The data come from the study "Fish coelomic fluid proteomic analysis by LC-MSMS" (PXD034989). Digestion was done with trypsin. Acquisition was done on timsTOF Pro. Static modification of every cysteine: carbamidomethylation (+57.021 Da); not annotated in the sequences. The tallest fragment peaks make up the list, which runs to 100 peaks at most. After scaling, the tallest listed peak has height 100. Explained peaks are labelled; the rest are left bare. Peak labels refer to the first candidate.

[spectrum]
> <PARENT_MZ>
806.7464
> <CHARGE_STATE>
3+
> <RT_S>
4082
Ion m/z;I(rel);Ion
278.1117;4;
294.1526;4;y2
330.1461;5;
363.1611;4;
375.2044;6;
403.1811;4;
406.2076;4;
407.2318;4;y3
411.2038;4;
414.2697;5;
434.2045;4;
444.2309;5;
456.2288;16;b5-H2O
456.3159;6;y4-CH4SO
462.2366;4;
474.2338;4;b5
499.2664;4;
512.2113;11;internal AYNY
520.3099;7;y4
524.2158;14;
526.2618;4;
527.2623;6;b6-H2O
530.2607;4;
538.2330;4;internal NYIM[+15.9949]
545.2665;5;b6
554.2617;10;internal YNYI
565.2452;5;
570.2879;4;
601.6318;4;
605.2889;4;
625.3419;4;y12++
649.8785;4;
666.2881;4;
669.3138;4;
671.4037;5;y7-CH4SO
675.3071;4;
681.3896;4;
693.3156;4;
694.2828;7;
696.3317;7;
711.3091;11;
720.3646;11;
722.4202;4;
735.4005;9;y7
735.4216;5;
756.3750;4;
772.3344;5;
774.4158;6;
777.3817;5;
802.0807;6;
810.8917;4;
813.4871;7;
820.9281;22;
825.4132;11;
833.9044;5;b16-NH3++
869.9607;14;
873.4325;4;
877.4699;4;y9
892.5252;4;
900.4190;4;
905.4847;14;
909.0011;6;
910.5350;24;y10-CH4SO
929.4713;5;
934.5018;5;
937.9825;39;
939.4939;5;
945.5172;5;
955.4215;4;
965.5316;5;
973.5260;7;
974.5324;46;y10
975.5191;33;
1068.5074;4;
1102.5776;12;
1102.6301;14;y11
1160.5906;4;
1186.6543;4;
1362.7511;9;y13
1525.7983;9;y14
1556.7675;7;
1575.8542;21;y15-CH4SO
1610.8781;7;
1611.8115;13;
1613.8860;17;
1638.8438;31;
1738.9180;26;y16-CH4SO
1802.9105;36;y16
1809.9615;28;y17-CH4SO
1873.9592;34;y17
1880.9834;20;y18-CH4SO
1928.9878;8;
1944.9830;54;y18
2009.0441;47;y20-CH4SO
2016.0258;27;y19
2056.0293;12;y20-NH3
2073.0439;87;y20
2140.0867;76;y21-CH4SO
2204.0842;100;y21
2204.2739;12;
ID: TLMGAAAYNYIM[+15.9949]KPAASGALIM[+15.9949]K
Conf.: almost certain
Runners-up: none close
Modified residues: oxidation on M12 and oxidation on M22; Mass error: +0.7 ppm; Matched intensity: 61%; Source protein: Vitellogenin (LOC100136426, A0A1S3P927); Position in protein: 213-235